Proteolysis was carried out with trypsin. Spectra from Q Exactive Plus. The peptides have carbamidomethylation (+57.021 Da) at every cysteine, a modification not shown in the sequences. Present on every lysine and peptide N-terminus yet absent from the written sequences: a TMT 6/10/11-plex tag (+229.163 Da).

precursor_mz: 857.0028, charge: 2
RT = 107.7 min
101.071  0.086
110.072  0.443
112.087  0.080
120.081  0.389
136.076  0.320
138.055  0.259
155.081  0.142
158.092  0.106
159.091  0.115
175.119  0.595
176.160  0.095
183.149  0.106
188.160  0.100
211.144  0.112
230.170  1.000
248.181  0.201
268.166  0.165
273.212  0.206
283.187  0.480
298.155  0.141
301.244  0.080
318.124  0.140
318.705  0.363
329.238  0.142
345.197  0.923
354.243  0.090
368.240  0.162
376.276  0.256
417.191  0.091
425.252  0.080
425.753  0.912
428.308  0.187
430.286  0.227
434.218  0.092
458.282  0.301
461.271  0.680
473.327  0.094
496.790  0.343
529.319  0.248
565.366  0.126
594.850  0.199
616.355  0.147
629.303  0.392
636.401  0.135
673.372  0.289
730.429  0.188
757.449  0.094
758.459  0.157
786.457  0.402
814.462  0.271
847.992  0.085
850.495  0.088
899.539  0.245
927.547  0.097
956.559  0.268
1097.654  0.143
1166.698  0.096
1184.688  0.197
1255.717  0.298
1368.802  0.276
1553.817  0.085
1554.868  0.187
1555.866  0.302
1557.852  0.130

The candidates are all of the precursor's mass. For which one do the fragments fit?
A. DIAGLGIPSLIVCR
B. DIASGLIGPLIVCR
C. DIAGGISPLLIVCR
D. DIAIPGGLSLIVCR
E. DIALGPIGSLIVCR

Answer: B

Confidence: near certain
Identified fragments: {"immonium R-NH3": 112.087, "y1-NH3+": 158.092, "y1+": 175.119, "cleaved tag": 230.170, "internal IGP": 268.166, "y2-NH3+": 318.124, "b1+": 345.197, "y3-NH3+": 417.191, "a2+": 430.286, "y3+": 434.218, "b2+": 458.282, "b3+": 529.319, "b4+": 616.355, "b5+": 673.372, "a6+": 758.459, "b6+": 786.457, "y7+": 814.462, "parent-H2O++": 847.992, "b7+": 899.539, "y8+": 927.547, "b8+": 956.559, "y10+": 1097.654, "b10+": 1166.698, "y11+": 1184.688, "y12+": 1255.717, "y13+": 1368.802}